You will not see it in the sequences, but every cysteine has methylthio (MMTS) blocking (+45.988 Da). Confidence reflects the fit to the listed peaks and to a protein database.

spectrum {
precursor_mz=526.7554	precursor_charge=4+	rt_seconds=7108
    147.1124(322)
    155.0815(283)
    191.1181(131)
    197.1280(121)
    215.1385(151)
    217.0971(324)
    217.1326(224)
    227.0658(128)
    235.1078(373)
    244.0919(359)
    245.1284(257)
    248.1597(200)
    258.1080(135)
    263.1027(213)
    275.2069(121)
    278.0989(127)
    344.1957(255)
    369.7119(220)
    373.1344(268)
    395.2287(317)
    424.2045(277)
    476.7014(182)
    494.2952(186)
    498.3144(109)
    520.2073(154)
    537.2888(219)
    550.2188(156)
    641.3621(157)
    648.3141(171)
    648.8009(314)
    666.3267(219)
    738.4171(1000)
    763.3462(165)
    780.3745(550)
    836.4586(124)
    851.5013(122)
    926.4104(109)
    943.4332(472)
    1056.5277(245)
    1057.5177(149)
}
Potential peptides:
* GPSSDSMHLGHM[Oxidation]IPFVFTK: 0.45
* GPSSDSM[Oxidation]HLGHMIPFVFTK: 0.45
Protein's organism: Saccharomyces cerevisiae
Measured neutral mass: 2102.992 Da
Annotation (top candidate): 147.1124 y1; 248.1597 y2; 395.2287 y3; 494.2952 y4; 641.3621 y5; 738.4171 y6; 369.7119 y6²⁺; 851.5013 y7; 155.0815 b2; 344.1957 int(PFV)
Likely also present: FDQELYNELCKK, charge 3, m/z 525.91; its peaks: 263.1027 b2; 275.2069 y2; 424.2045 y3; 537.2888 y4; 666.3267 y5; 780.3745 y6; 943.4332 y7

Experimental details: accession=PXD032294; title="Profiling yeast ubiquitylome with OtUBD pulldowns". Organism: Saccharomyces cerevisiae. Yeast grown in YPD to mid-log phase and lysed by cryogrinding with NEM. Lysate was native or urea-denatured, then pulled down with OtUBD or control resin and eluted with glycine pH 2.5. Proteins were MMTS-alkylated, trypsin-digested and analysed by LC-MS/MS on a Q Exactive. Experimental condition: material: whole cell lysate, affinity pulldown eluate; medium: YPD; time: mid-exponential phase. Digest: trypsin. Acquisition instrument: Q Exactive.